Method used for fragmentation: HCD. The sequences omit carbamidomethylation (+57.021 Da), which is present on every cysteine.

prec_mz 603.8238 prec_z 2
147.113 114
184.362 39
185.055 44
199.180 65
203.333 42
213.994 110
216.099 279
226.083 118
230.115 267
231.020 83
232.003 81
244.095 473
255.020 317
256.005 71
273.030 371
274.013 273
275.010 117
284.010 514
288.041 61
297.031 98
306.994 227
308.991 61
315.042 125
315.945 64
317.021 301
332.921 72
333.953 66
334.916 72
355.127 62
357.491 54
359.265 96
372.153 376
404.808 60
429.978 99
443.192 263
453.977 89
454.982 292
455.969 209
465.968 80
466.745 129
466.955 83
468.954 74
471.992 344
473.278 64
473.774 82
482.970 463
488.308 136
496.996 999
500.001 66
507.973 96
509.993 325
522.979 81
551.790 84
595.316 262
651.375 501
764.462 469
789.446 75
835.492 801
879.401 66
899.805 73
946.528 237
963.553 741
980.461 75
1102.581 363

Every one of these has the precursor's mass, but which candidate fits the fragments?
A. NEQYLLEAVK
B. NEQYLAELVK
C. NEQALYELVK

Select C (NEQALYELVK). For the b and y ions, the match counts are 5 for A, 7 for B and 10 for C.

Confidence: 99%
Interpreted peaks: y1 at 147.113, a2 at 216.099, b2-18 at 226.083, b2 at 244.095, b3-17 at 355.127, y3 at 359.265, b3 at 372.153, b4 at 443.192, y8-18^2+ at 473.278, y8-17^2+ at 473.774, y4 at 488.308, precursor-17^2+ at 595.316, y5 at 651.375, y6 at 764.462, y7 at 835.492, y8-17 at 946.528, y8 at 963.553